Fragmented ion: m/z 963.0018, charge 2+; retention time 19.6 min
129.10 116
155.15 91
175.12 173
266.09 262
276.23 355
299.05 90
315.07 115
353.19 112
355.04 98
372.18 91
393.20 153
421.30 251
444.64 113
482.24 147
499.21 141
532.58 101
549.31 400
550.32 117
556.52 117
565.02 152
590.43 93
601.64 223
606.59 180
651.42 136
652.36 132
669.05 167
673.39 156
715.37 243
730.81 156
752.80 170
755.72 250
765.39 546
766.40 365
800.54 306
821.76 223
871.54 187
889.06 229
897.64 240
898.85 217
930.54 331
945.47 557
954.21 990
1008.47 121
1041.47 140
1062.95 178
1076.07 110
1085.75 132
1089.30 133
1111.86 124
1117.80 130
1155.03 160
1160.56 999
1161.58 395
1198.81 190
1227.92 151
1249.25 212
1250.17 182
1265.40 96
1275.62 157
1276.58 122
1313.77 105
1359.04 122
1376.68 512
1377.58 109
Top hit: LGIHKTDPSTLTEEEVR
How sure: very likely, 90%
Mods: none | Formula: C82H137N23O30 | Calculated monoisotopic mass: 1923.9902 Da | Mass error: -0.6 ppm | Share of listed intensity explained: 37% | Bond coverage: 5 of 16 | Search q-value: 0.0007 | Taxon: Mus musculus | Precursor neutral mass: 1923.989 Da
Matched peaks:
175.12: y1
266.09: b3-H2O
393.20: a4
421.30: b4
549.31: b5
550.32: b5 iso1
765.39: b7
954.21: precursor-H2O 2+
1160.56: y10
1161.58: y10 iso1
1275.62: y11
1276.58: y11 iso1
1376.68: y12
1377.58: y12 iso1

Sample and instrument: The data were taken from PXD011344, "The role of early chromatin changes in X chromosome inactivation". The analysed material came from Mus musculus. The study examines the order of chromatin and transcription changes during X chromosome loss of activity, induced by doxycycline-driven Xist expression in female mouse embryonic stem cells. To find HDAC3 interaction partners, anti-FLAG immunoprecipitations from endogenously 3xFLAG-tagged HDAC3 cells were compared with untagged parental cells by label-free mass spectrometry, in five replicates each. enzyme=trypsin. Instrument = Orbitrap Fusion; fragmentation = HCD. The fragment scans are low resolution (about ±0.5 m/z).